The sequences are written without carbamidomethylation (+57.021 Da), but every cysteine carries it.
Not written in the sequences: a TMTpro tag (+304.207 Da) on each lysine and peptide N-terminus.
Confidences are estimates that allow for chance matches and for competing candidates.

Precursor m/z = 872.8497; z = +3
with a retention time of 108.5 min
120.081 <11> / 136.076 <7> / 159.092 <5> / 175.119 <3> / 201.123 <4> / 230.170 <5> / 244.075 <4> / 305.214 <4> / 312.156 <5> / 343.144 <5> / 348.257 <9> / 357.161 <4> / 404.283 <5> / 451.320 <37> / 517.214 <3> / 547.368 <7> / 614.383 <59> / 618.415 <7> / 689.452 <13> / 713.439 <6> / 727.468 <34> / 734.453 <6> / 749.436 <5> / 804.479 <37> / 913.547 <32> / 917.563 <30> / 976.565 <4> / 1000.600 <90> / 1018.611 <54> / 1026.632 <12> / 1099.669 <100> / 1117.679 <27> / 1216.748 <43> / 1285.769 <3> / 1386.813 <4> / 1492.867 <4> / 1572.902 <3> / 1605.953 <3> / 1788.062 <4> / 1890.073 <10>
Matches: {"VTLADITVVCTLLWLYK": "99%"}
Mods: only the fixed ones
Elemental formula: C111[13C]14H204N22[15N]4O31S
Theoretical neutral mass: 2615.5258 Da
Precursor error: +0.6 ppm
Intensity explained: 87%
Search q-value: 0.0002
Observed mass: 2615.527 Da
Order taken from the database: T2-L3, C10-L12
Identified fragments: y1+ = 451.32, y2+ = 614.38, y3+ = 727.47, y4+ = 913.55, y5+ = 1026.63, b1+ = 404.28, b3+ = 618.42, b4+ = 689.45, b5+ = 804.48, b6+ = 917.56, b7+ = 1018.61, b8+ = 1117.68, b9+ = 1216.75, b14+ = 1890.07, b7-H2O+ = 1000.60, b8-H2O+ = 1099.67, b12-H2O+ = 1572.90, int. TV = 201.12, immonium Y = 136.08, immonium W = 159.09, tag ion = 305.21

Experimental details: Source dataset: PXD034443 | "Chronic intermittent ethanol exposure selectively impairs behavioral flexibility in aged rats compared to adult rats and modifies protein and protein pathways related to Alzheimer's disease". Source species: Rattus norvegicus. Sample conditions: material: hippocampus; time: young adult (8 weeks old at start); tmt mix: ethanol gavage and water gavage rats; fraction: 6. Protease for the digest: trypsin. The instrument used was Q Exactive HF.